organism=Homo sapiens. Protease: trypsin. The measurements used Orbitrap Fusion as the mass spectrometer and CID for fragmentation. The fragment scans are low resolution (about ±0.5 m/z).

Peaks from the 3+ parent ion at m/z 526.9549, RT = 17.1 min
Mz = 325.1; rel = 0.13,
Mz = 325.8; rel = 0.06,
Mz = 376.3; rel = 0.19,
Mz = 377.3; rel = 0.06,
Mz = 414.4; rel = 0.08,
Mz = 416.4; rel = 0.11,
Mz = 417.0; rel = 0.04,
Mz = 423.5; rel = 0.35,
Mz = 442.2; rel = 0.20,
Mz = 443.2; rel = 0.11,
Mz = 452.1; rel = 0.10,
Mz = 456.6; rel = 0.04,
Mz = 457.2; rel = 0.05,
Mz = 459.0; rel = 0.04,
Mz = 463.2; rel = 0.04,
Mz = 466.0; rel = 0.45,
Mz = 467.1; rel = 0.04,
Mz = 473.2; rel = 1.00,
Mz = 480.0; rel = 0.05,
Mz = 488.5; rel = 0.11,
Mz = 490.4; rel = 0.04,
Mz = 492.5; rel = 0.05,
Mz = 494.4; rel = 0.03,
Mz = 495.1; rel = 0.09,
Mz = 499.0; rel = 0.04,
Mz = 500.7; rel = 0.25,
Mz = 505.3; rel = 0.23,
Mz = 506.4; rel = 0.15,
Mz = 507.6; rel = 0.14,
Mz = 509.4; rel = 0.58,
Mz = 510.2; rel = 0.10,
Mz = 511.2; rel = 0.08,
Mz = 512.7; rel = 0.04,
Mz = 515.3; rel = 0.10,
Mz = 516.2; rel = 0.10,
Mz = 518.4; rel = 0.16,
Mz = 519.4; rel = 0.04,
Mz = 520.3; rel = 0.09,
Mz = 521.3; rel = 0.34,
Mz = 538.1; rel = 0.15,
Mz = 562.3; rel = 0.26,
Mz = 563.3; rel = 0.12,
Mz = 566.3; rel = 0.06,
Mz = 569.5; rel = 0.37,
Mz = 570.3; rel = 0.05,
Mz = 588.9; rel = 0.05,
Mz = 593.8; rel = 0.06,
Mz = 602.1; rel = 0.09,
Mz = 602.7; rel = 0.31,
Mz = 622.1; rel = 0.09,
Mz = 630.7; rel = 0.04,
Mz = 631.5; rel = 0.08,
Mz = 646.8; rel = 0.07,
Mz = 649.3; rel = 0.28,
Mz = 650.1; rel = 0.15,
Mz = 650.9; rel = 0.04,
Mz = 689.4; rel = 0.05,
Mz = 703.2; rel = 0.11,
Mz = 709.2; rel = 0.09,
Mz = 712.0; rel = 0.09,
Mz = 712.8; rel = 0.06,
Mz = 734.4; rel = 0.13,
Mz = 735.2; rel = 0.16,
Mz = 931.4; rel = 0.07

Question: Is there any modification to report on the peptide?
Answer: Yes, as follows: a TMT 6/10/11-plex tag on K14.

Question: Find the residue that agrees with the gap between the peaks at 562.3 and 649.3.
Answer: The spacing comes out at 87.0. That corresponds to serine (S), residue mass 87.0.

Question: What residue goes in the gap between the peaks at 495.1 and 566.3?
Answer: The gap amounts to 71.2; the matching residue is alanine (A) at residue mass 71.0.

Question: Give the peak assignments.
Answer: 376.3 is y1 +K[TMT6plex], 505.3 is y2 +E, 562.3 is y3 +G, 649.3 is y4 +S, 325.1 is y4 2+, 423.5 is y6 2+ +PV, 495.1 is b5, 566.3 is b6 +A, 734.4 is b8 +PA, 416.4 is b9 2+ +P, 466.0 is b10 2+ +V, 509.4 is b11 2+ +S, 538.1 is b12 2+ +G, 602.7 is b13 2+ +E, 521.3 is precursor-H2O 3+, 377.3 is y1 iso1, 563.3 is y3 iso1, 650.1 is y4 iso1

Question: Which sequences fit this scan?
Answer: SVHNGAPAPVSGEK[TMT6plex] (prob. 99%)